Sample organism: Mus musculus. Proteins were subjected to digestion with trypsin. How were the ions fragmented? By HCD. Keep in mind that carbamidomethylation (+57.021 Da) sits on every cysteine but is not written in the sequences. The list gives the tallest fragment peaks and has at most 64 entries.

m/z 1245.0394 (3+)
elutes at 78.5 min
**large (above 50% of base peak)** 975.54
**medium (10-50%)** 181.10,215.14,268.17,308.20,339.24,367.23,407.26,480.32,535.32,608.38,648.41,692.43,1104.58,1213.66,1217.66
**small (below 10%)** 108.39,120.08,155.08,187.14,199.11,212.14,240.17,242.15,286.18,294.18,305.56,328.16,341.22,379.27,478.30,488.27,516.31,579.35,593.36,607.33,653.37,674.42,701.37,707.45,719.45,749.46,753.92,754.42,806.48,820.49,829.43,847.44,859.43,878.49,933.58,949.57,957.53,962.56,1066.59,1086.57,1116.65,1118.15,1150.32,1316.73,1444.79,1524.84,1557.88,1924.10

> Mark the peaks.
516.31 y5+; 653.37 y6+; 878.49 y8+; 975.54 y9+; 488.27 y9++; 1104.58 y10+; 1217.66 y11+; 1316.73 y12+; 1444.79 y13+; 1557.88 y14+; 1924.10 y18+; 962.56 y18++; 1118.15 y21++; 215.14 b2+; 286.18 b3+; 593.36 b6+; 692.43 b7+; 820.49 b8+; 933.58 b9+; 1086.57 y10-H2O+; 268.17 b3-H2O+; 674.42 b7-H2O+; 187.14 a2+; 155.08 internal GP; 181.10 internal PT-H2O; 199.11 internal PT; 242.15 internal QI; 308.20 internal PPL; 341.22 internal LVQ; 367.23 internal PGLV; 407.26 internal PPLV; 480.32 internal PGLVL; 535.32 internal PPLVQ; 579.35 internal PTLPGL; 608.38 internal PGLVLQ; 648.41 internal PPLVQI; 120.08 imm F

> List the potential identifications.
TLAPPLVQITGPYFPTLPGLVLQVLEPPQHGALQK (near certain)